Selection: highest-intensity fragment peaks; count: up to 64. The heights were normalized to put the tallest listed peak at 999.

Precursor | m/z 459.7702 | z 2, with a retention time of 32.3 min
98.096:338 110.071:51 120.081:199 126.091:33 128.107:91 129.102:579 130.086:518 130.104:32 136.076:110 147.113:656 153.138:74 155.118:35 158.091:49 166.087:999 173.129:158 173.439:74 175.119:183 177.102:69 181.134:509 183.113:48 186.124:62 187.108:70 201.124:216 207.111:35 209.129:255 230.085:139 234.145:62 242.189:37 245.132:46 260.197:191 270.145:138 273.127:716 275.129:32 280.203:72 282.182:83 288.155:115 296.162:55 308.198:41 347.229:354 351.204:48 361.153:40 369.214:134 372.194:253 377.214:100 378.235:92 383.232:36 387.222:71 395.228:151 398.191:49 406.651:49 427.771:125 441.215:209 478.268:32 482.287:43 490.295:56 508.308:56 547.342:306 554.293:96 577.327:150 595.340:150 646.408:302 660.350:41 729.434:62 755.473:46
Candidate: [Delta:H(2)C(2)]-VM[Oxidation]VSISLK (0.90)
Intensity explained: 55%
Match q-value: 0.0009
From protein: Actin-related protein 2/3 complex subunit 2 (Arpc2, Q9CVB6)
Location: 55-62
Species: Mus musculus
Neutral mass: 917.526 Da
Assignments:
- b2, 273.127
- y1, 147.113
- y1-H2O, 129.102
- y1-NH3, 130.086
- y3, 347.229
- a1, 98.096
- y5, 547.342
- y6, 646.408
- b2-CH4SO, 209.129
- b3, 372.194
- b4-H2O, 441.215
- y2, 260.197
- b4-CH4SO, 395.228
- b6-CH4SO, 595.340
- int SIS-H2O, 270.145
- precursor-CH4SO++, 427.771
- int SIS, 288.155
- b5-H2O, 554.293
- int VSIS, 387.222
- a2, 245.132
- b3-CH4SO, 308.198
- b1, 126.091

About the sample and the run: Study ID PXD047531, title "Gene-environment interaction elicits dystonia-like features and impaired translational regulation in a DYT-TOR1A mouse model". Taxonomy: Mus musculus. Sample details: material: cerebral cortex; treatment: naive (no nerve injury); fraction: 5. Cleavage enzyme: trypsin. The measurements used Orbitrap Fusion as the mass spectrometer and HCD for fragmentation.